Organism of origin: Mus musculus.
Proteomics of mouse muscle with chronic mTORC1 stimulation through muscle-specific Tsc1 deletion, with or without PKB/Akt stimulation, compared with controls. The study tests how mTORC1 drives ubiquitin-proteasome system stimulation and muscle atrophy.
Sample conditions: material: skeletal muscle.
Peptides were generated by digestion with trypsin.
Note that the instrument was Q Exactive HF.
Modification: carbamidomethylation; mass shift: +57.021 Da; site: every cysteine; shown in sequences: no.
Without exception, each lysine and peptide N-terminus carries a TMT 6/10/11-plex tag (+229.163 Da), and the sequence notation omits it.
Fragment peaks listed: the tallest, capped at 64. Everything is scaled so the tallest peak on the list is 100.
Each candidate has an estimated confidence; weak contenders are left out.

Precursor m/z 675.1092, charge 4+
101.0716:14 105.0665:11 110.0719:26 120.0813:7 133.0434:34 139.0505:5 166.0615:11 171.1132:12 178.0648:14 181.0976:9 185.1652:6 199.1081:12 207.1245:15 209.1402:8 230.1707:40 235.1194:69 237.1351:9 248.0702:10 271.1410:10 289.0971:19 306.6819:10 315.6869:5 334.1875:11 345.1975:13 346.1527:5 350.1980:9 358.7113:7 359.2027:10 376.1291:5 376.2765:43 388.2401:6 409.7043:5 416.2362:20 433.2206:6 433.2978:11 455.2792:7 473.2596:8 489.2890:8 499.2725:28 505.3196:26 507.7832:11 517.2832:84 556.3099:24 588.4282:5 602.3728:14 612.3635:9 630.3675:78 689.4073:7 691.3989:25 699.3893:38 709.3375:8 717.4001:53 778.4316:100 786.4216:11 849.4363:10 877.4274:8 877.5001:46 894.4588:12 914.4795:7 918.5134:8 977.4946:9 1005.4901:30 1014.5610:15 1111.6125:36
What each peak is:
- y1, 376.2765
- y2, 505.3196
- y3, 691.3989
- y4, 778.4316
- y5, 877.5001
- y6, 1014.5610
- y6(2+), 507.7832
- y7, 1111.6125
- y7(2+), 556.3099
- b1, 345.1975
- b2, 416.2362
- b3, 517.2832
- b4, 630.3675
- b5, 717.4001
- b6, 877.4274
- b7, 1005.4901
- b3-H2O, 499.2725
- b5-H2O, 699.3893
- a2, 388.2401
- a3, 489.2890
- a4, 602.3728
- a5, 689.4073
- a6, 849.4363
- a7, 977.4946
- internal-PT-CO, 171.1132
- internal-PT-H2O, 181.0976
- internal-PT, 199.1081
- internal-PH-CO, 207.1245
- internal-HV-CO, 209.1402
- internal-PH, 235.1194
- internal-HV, 237.1351
- internal-SC, 248.0702
- internal-VGN, 271.1410
- internal-CQ, 289.0971
- internal-PHV, 334.1875
- internal-SCQ, 376.1291
- internal-PTPH, 433.2206
- immonium Q, 101.0716
- immonium H, 110.0719
- immonium C(cam), 133.0434
- cleaved tag, 230.1707
Best candidate: DATLSCQIVGNPTPHVSWEK (0.99)
PTMs: only the fixed ones
Elemental formula: C113[13C]8H191N29[15N]2O36S
Theoretical neutral mass: 2696.3998 Da
Intensity explained: 85%
Cleavages seen: 14 of 19
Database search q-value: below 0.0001
From protein: Obscurin (Obscn, A2AAJ9)
Order not shown by the fragments: I8-T13